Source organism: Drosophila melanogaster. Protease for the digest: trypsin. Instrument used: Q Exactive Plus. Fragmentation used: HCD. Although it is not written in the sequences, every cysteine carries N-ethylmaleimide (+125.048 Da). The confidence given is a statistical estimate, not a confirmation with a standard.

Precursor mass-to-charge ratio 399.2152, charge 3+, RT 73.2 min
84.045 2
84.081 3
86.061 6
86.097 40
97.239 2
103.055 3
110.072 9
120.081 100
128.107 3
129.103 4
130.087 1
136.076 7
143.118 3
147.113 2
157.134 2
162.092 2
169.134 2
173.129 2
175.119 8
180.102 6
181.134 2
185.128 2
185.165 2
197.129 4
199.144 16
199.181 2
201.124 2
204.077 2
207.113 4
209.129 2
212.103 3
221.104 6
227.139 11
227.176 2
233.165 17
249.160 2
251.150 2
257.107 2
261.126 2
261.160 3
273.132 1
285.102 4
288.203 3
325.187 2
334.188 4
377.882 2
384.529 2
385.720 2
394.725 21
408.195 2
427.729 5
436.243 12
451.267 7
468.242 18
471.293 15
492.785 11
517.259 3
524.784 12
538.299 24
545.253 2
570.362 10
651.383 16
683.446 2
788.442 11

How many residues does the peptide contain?
Length: 9 residues.

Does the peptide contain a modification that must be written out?
Yes. Modification(s): oxidation on M3.

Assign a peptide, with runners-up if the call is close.
FLM[Oxidation]HLSYLR 99%

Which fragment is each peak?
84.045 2 none
84.081 3 none
86.061 6 none
86.097 40 imm. L/I
97.239 2 none
103.055 3 none
110.072 9 imm. H
120.081 100 imm. F
128.107 3 none
129.103 4 none
130.087 1 none
136.076 7 imm. Y
143.118 3 none
147.113 2 none
157.134 2 none
162.092 2 none
169.134 2 none
173.129 2 internal LS-CO
175.119 8 y1
180.102 6 none
181.134 2 none
185.128 2 none
185.165 2 none
197.129 4 none
199.144 16 none
199.181 2 none
201.124 2 internal LS
204.077 2 none
207.113 4 none
209.129 2 none
212.103 3 none
221.104 6 none
227.139 11 none
227.176 2 none
233.165 17 a2
249.160 2 none
251.150 2 internal HL
257.107 2 internal M[Oxidation]H-CO
261.126 2 internal LM[Oxidation]
261.160 3 b2
273.132 1 b4++
285.102 4 internal M[Oxidation]H
288.203 3 y2
325.187 2 none
334.188 4 none
377.882 2 p-CH4SO+++
384.529 2 none
385.720 2 y6-H2O++
394.725 21 y6++
408.195 2 b3
427.729 5 none
436.243 12 y7-CH4SO++
451.267 7 y3
468.242 18 y7++
471.293 15 none
492.785 11 y8-CH4SO++
517.259 3 a4
524.784 12 y8++
538.299 24 y4
545.253 2 b4
570.362 10 none
651.383 16 y5
683.446 2 none
788.442 11 y6

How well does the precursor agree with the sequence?
The calculated m/z equals 399.2146; accordingly, the error equals +1.5 ppm.

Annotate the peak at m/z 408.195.
The signal at m/z 408.195 corresponds to b3, namely the first 3 residues (FLM), charge 1+.